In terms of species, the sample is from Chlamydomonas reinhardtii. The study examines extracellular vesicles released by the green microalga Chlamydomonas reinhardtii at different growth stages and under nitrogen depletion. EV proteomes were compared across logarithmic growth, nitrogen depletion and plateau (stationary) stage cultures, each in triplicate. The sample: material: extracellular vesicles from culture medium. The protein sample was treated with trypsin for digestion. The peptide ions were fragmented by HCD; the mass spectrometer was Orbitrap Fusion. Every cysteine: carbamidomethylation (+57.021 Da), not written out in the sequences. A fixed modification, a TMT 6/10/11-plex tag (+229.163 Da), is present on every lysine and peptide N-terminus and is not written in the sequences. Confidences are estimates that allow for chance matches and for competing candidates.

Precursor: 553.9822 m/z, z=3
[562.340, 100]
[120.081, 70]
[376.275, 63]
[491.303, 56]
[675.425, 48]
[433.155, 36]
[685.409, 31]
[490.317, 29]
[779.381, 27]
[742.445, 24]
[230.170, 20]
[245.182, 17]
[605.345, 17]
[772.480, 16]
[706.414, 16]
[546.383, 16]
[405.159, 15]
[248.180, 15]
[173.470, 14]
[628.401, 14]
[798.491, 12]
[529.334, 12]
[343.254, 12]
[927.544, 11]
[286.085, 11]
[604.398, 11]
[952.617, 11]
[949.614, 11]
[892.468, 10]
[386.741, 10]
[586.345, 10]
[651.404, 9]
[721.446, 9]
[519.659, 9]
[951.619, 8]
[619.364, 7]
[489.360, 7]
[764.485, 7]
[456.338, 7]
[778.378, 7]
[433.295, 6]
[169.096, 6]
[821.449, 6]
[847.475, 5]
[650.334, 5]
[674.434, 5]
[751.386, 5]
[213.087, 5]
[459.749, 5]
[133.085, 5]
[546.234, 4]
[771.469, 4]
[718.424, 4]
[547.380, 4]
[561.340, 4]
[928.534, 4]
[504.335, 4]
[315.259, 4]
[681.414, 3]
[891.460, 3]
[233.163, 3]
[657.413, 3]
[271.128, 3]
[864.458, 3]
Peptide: IWVNPDCGLK
Estimated confidence: very high, 99%
Modified residues: only the fixed ones; Molecular formula: C70[13C]8H124N16[15N]2O19S; Calculated monoisotopic mass: 1658.9220 Da; Precursor error: +1.7 ppm; Explained intensity: 23%; Bonds covered: 9 of 9; Observed mass: 1658.925 Da; Residues the ladder does not order: none
Labelled peaks:
230.170: intact tag
245.182: y2 2+
315.259: a1
343.254: b1
376.275: y1
459.749: y6 2+
489.360: y2
529.334: b2
546.383: y3
628.401: b3
650.334: y9-H2O 2+
706.414: y4
742.445: b4
821.449: y5